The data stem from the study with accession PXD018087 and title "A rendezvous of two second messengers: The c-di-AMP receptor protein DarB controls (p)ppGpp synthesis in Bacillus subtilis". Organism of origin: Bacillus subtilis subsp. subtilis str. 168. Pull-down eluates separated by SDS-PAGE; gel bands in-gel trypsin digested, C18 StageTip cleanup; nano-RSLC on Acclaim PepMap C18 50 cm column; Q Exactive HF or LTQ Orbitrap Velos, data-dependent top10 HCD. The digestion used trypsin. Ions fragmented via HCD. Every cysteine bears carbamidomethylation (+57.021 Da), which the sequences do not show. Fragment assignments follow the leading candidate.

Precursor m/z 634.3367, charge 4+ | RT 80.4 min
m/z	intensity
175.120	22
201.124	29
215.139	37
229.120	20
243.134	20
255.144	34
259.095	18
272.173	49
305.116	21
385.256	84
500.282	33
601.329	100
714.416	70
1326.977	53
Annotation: {"y1+": 175.120, "y2+": 272.173, "y3+": 385.256, "y4+": 500.282, "y5+": 601.329, "y6+": 714.416, "b2+": 243.134, "y2-NH3+": 255.144, "a2+": 215.139, "int. TV": 201.124, "int. LD": 229.120, "int. EE": 259.095}
Suggested sequence: IEFEKLDQITVEEVM[+15.9949]LTDIPR
Reliability: 90%
Modified residues: oxidation on M15
Elemental formula: C112H184N26O38S
Precursor mass error: +7.5 ppm
Explained intensity: 88%
Backbone bonds with an ion: 7 of 20
From protein: Cyclic di-AMP receptor B (darB, O31698)
Protein positions: 76-96
Measured neutral mass: 2533.318 Da